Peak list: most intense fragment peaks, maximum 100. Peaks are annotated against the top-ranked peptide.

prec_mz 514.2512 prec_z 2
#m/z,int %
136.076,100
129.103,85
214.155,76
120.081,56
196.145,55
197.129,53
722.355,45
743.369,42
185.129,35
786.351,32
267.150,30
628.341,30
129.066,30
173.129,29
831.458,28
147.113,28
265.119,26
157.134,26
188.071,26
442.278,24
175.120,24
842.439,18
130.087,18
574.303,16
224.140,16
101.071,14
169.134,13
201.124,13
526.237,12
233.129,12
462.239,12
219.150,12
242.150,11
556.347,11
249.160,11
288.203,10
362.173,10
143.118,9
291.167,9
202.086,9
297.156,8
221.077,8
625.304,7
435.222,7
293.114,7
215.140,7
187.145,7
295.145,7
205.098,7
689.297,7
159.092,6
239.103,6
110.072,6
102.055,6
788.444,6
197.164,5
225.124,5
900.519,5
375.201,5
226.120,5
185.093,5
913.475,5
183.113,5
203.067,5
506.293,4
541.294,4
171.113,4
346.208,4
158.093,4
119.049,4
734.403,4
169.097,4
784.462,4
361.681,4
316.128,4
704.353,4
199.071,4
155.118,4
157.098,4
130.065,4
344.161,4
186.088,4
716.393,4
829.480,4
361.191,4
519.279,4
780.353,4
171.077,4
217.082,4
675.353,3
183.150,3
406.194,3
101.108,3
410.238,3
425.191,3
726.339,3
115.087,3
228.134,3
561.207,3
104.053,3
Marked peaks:
- 136.076: imm(Y)
- 129.103: y1-H2O
- 214.155: a2
- 722.355: y6-CH4SO
- 786.351: y6
- 147.113: y1
- 130.087: y1-NH3
- 224.140: b2-H2O
- 101.071: a1
- 526.237: y4
- 462.239: y4-CH4SO
- 242.150: b2
- 362.173: internal-PYT
- 625.304: y5-CH4SO
- 689.297: y5
- 225.124: b2-NH3
- 344.161: internal-PYT-H2O
- 361.191: y3-CH4SO
- 101.108: imm(K)
- 425.191: y3
- 104.053: imm(M)
Possible identities: {"QIPYTM[Oxidation]MK": 0.55, "QIPYTMM[Oxidation]K": 0.40}
These differ only in where the modification sits.
Protein: Solute carrier family 25 member 3 (SLC25A3, Q00325) | Residues: 227-234 | Taxon: Homo sapiens

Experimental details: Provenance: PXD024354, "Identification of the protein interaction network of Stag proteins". The material is from Homo sapiens. Experimental condition: strain: HCT116 RAD21-mAID-mClover OsTIR1; material: chromatin-bound protein immunoprecipitate. Peptides were generated by digestion with trypsin. Acquisition instrument: Q Exactive. Processing: isotope clusters collapsed and converted to charge 1; other peaks left as measured.